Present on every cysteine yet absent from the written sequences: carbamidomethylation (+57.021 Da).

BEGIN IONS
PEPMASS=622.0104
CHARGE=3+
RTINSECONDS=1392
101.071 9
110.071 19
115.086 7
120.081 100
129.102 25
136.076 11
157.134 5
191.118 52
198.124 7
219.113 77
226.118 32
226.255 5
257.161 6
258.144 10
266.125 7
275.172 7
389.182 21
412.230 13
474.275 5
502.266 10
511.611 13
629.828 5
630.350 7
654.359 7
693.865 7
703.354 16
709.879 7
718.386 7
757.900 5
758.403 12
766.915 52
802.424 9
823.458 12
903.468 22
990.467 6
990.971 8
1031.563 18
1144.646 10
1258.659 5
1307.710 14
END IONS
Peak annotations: 275.172: y2 +QK, 412.230: y3 +H, 703.354: y5 +YQ, 802.424: y6 +V, 903.468: y7 +T, 1031.563: y8 +K, 1144.646: y9 +L, 1307.710: y10 +Y, 654.359: y10²⁺, 718.386: y11²⁺ +Q, 766.915: y12²⁺ +P, 511.611: y12³⁺, 823.458: y13²⁺ +L, 219.113: b2 +FA, 129.102: y1-H2O, 257.161: y2-H2O, 258.144: y2-NH3, 709.879: y11-NH3²⁺, 758.403: y12-NH3²⁺, 191.118: a2, 198.124: internal PQ-CO, 226.118: internal PQ, 266.125: internal QH, 389.182: internal PQY, 502.266: internal LPQY, 101.071: imm. Q, 110.071: imm. H, 120.081: imm. F, 136.076: imm. Y
Sequences that fit:
#1 FALPQYLKTVYQHQK (prob. 0.99)
Theoretical neutral mass: 1863.0043 Da; Error: +2.7 ppm; Bond coverage: 11 of 14; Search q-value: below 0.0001; Species: Bos taurus; Precursor neutral mass: 1863.009 Da; Order not fixed by the main ion series: F1-A2, Y11-Q12, Q14-K15

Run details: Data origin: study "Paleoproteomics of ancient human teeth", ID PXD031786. Biological source: Homo sapiens. Recorded for this sample: material: ancient tooth. Digestion protease: trypsin. The mass spectrometer used for acquisition was Orbitrap Exploris 480.